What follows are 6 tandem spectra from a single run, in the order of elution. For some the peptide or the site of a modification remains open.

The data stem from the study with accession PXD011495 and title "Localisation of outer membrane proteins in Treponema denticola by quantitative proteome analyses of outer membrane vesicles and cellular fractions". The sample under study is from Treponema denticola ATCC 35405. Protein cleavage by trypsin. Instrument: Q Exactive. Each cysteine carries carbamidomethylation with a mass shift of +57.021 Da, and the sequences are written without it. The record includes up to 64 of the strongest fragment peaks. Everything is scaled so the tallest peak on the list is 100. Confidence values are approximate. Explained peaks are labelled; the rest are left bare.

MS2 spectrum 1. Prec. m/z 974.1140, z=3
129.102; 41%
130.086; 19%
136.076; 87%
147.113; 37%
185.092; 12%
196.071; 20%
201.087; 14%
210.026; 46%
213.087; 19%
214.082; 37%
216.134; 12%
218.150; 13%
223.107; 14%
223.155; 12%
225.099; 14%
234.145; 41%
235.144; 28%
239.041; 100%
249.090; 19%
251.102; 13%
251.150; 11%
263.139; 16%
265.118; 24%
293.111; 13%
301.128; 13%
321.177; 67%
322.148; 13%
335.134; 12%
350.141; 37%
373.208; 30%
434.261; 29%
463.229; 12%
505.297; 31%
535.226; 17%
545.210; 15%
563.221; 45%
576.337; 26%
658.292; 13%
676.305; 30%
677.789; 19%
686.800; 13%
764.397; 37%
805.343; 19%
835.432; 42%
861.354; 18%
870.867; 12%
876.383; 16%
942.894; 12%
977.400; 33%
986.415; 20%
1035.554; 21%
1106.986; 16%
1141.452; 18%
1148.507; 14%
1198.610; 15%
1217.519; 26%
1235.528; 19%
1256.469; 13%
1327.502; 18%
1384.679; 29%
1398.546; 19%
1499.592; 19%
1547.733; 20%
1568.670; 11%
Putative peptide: no peptide assigned

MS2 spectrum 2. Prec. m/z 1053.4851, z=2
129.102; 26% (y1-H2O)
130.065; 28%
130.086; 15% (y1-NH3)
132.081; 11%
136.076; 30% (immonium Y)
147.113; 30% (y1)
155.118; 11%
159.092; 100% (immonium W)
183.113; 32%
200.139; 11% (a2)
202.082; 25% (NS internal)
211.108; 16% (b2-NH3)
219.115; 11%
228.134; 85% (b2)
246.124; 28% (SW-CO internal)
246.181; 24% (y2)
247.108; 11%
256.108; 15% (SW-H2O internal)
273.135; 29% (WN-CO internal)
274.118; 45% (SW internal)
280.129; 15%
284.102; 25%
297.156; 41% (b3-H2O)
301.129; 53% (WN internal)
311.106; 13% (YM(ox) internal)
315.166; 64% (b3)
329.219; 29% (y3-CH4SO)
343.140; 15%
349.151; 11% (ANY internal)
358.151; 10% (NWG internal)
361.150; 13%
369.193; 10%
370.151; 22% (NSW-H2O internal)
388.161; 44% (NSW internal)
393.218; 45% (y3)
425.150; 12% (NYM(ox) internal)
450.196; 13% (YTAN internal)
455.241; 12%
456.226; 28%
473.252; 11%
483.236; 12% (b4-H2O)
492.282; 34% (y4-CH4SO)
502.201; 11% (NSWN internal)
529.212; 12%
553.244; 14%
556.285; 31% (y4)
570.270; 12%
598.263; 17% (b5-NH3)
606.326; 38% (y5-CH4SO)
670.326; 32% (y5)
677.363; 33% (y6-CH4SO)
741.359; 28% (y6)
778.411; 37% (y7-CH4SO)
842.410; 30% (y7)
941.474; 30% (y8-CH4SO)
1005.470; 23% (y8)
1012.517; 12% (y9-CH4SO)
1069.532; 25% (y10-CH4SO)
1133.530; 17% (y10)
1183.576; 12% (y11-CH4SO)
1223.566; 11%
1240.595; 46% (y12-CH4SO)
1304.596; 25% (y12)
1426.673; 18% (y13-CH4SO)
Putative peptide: INSWNWGNGAYTANYM(ox)VK picked at isotope +1
Chance of being right: 99%

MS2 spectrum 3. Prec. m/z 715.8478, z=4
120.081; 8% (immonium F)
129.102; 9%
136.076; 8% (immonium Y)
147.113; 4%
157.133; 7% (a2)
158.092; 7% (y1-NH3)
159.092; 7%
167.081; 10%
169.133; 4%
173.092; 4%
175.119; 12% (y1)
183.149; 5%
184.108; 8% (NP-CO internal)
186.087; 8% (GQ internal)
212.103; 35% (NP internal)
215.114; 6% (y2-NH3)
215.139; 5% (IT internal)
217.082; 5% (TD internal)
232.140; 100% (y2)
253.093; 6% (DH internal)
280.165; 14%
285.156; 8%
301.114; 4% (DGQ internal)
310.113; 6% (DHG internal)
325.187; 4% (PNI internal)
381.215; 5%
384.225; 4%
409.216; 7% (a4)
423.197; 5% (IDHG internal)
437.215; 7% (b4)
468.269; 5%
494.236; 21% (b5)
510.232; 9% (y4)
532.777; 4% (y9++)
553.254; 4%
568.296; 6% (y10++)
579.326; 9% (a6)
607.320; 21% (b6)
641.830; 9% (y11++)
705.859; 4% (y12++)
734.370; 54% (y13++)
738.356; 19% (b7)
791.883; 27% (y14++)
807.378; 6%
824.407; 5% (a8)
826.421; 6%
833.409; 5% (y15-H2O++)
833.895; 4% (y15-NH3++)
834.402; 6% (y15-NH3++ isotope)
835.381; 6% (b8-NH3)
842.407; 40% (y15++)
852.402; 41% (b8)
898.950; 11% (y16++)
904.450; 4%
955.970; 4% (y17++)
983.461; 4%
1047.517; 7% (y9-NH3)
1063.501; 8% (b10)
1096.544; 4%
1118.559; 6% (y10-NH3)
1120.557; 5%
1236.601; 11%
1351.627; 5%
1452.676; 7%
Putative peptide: AIDHGIMNPNITDGQFAGLRVEYDGR picked at isotope +1
Chance of being right: 75%
Next best: AIDHGIMNPN(deam)ITDGQFAGLRVEYDGR (15%); other (10%)
Either deamidation, or the instrument picked a heavier isotope.

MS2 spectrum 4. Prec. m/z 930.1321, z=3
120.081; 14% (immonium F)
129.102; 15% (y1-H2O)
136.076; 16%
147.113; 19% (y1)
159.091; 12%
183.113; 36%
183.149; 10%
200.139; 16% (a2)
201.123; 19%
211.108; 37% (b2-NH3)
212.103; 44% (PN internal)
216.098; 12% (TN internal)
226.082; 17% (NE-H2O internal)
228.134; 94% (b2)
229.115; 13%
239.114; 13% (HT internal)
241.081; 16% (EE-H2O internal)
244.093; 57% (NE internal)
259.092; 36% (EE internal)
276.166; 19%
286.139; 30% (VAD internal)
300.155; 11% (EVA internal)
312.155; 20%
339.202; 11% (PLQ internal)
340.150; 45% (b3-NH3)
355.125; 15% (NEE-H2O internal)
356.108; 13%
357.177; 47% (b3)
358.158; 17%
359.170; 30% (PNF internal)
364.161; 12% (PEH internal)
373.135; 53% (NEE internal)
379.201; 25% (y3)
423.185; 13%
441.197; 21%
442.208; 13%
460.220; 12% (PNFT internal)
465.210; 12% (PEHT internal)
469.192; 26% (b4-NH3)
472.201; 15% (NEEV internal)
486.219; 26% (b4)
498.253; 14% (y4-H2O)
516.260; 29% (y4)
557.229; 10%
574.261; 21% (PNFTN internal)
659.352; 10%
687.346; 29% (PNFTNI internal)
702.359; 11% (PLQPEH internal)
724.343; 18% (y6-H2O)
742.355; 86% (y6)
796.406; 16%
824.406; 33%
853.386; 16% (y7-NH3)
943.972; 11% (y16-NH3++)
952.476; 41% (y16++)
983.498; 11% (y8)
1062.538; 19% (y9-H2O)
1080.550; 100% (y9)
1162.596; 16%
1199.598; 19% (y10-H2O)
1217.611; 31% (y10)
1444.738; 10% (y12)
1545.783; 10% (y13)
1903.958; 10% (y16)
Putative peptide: LNEEVADLPNFTNIHPLQPEHTMK picked at isotope +1
Chance of being right: 99%

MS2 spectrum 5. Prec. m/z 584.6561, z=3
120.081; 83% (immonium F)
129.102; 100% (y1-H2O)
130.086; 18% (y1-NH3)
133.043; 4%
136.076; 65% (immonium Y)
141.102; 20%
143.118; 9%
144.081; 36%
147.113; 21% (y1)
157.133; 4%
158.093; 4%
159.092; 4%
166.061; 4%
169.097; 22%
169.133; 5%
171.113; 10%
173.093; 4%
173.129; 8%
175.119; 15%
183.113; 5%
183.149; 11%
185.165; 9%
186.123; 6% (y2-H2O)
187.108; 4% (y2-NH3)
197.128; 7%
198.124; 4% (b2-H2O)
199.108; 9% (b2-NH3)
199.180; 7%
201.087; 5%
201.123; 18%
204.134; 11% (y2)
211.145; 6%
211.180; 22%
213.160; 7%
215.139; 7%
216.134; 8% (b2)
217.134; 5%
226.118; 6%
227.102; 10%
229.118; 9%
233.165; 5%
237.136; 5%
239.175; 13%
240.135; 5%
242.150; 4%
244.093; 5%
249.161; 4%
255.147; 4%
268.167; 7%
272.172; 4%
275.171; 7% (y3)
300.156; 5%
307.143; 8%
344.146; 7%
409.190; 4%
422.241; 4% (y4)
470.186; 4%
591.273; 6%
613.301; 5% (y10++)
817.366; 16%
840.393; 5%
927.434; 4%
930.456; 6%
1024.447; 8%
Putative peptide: SKVIVHYIN(deam)QFFAGK
Chance of being right: 60%
Next best: SKVIVHYINQ(deam)FFAGK (10%); other (30%)
These differ only in where the modification sits.

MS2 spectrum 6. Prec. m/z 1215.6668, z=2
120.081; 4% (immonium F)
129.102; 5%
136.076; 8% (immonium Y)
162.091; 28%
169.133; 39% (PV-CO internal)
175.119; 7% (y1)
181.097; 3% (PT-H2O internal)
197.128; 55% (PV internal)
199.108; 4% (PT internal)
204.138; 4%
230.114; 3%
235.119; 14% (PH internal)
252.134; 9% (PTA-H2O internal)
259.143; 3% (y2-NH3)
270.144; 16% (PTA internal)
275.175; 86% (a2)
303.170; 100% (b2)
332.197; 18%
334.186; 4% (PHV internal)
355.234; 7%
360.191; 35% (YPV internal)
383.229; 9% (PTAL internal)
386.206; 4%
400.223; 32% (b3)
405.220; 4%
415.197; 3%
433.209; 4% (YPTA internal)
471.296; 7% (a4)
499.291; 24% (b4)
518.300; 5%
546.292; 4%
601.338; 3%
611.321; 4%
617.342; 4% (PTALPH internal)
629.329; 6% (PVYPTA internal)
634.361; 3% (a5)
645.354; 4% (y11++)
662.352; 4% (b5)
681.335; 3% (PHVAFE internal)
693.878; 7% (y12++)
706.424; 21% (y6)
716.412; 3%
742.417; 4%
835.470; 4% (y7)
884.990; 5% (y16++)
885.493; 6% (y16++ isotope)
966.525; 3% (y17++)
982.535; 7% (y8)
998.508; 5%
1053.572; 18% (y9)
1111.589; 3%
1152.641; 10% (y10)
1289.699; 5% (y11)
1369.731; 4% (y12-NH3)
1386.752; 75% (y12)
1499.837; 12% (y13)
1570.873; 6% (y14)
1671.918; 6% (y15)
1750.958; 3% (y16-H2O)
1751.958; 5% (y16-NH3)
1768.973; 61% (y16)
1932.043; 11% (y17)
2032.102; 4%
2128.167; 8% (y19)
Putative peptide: (+26)-LYPVYPTALPHVAFEGFLITR
Chance of being right: 90%